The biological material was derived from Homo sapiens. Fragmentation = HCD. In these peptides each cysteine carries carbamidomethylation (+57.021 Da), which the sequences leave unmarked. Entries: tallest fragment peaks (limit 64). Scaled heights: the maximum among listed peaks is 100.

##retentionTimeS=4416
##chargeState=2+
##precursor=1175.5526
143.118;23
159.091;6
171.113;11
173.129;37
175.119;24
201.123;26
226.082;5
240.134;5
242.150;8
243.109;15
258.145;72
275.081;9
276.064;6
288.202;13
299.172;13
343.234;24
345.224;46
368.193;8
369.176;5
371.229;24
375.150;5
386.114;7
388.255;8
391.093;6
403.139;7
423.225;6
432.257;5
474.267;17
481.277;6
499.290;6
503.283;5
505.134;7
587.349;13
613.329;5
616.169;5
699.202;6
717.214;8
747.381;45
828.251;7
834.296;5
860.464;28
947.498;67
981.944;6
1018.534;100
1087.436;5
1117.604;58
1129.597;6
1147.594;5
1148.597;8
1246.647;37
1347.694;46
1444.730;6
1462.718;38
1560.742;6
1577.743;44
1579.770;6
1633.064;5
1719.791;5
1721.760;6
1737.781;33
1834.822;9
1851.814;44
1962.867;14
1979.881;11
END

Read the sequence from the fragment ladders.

The 2+ precursor at m/z 1175.5526 corresponds to a neutral mass of 2349.091 Da.

y ladder, starting at 19.018 for water plus a proton, read from the C-terminus:
y1 175.119: +156.101 = R
y2 288.202: +113.083 = L/I
y3 345.224: +57.022 = G
y4 474.267: +129.043 = E
y5 587.349: +113.082 = L/I
y6 747.381: +160.032 = C(+57.02)
y7 860.464: +113.083 = L/I
y8 947.498: +87.034 = S
y9 1018.534: +71.036 = A
y10 1117.604: +99.070 = V
y11 1246.647: +129.043 = E
y12 1347.694: +101.047 = T
y13 1462.718: +115.024 = D
y14 1577.743: +115.025 = D
y15 1737.781: +160.038 = C(+57.02)
y16 1851.814: +114.033 = N
y17 1979.881: +128.067 = Q
Step from the last y ion to MH+: 370.22 = an unread stretch

b series, N-terminal residue first, counted from a proton (1.007):
b2 201.123: +200.116 = possibly L/I + S, or T + V
b3 258.145: +57.022 = G
b4 371.229: +113.084 = L/I
b5 499.290: +128.061 = Q
b6 613.329: +114.039 = N

Putting the steps together: {200.116}GLQNCDDTEVASLCLEGLR. This is not a full sequence. L stands for leucine or isoleucine, which have the same mass.

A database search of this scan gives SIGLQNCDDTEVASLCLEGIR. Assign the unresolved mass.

SI accounts for the 200.116 gap (calc. 200.116).
The peptide's calculated mass is 2349.094 Da.

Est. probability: 99%
Peak identities:
175.119 y1
288.202 y2
345.224 y3
474.267 y4
587.349 y5
747.381 y6
860.464 y7
947.498 y8
1018.534 y9
1117.604 y10
1246.647 y11
1347.694 y12
1462.718 y13
1577.743 y14
1737.781 y15
1851.814 y16
1979.881 y17
201.123 b2
258.145 b3
371.229 b4
499.290 b5
613.329 b6
1962.867 y17-17
240.134 b3-18
481.277 b5-18
1087.436 b10-17
173.129 a2
343.234 a4
143.118 internal-IG-28
171.113 internal-IG
242.150 internal-LQ
243.109 internal-QN
275.081 internal-NC
276.064 internal-CD
299.172 internal-GLQ
391.093 internal-CDD
403.139 internal-QNC
505.134 internal-NCDD